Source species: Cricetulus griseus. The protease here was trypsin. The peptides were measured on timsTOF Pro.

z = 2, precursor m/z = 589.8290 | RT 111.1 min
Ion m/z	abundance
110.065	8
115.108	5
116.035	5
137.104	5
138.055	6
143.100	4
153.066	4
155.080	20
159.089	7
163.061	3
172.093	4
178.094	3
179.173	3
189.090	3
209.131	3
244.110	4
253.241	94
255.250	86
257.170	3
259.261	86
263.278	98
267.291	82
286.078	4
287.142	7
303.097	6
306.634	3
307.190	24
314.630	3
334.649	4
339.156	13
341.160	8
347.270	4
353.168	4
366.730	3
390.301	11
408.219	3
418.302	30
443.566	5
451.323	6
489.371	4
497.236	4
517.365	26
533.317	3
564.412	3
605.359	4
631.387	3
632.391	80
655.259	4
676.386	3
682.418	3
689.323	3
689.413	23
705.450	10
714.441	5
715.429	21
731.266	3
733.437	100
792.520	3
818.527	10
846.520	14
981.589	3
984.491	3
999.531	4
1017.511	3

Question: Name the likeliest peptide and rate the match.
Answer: (+304.21)-LVDTLQAD
Conf.: fairly high

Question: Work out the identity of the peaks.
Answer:
418.302: b1
517.365: b2
632.391: b3
733.437: b4
846.520: b5
116.035: y1-H2O
715.429: b4-H2O
390.301: a1
489.371: a2
818.527: a5

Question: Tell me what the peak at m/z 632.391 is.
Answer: The ion b3 gives the peak at m/z 632.391; it corresponds to the first 3 residues (LVD), charge 1+.

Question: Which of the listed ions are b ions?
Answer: b1, b2, b3, b4 and b5.

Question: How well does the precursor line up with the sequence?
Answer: The error is -6.8 ppm, given a calculated m/z of 589.8330.

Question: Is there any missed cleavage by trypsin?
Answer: The peptide contains none.